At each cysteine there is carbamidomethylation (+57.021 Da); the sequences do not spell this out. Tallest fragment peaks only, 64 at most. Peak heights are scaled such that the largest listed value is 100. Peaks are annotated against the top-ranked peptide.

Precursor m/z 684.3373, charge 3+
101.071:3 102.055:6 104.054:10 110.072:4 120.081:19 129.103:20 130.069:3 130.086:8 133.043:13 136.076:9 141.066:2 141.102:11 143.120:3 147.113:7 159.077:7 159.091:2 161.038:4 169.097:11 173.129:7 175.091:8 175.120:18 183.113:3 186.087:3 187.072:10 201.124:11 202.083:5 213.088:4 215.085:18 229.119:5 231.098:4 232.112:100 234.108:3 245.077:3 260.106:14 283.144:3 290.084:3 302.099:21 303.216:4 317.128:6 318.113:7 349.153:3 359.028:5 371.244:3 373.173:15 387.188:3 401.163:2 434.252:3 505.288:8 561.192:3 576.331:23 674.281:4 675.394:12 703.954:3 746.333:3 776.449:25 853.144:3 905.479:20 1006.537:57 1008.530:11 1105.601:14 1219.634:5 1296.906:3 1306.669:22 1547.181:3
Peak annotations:
a2	232.112
y9	1006.537
y7	776.449
y5	576.331
y12	1306.669
int(GED)	302.099
y8	905.479
y1	175.120
y10	1105.601
b2	260.106
a1	133.043
y6	675.394
int(VT)	201.124
immonium M	104.054
int(GE)	187.072
y4	505.288
int(VT-CO)	173.129
int(AS)	159.077
b3	317.128
immonium E	102.055
y11	1219.634
int(DL)	229.119
int(SN)	202.083
int(TE-H2O)	213.088
y2	303.216
int(TE)	231.098
b6	674.281
int(VT-H2O)	183.113
b5	561.192
int(ED)	245.077
y3	434.252
int(DLAS)	387.188
int(AS-H2O)	141.066
Interpretation: CVGEDLASNVTETVAAMKR
Estimated confidence: almost certain, 99%
PTMs: only the fixed ones
Elemental formula: C83H143N25O31S2
Calculated monoisotopic mass: 2049.9823 Da
Error: +3.8 ppm

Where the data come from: Sample conditions: material: cell pellet. Peptides were generated by digestion with trypsin. For these measurements the instrument was Q Exactive.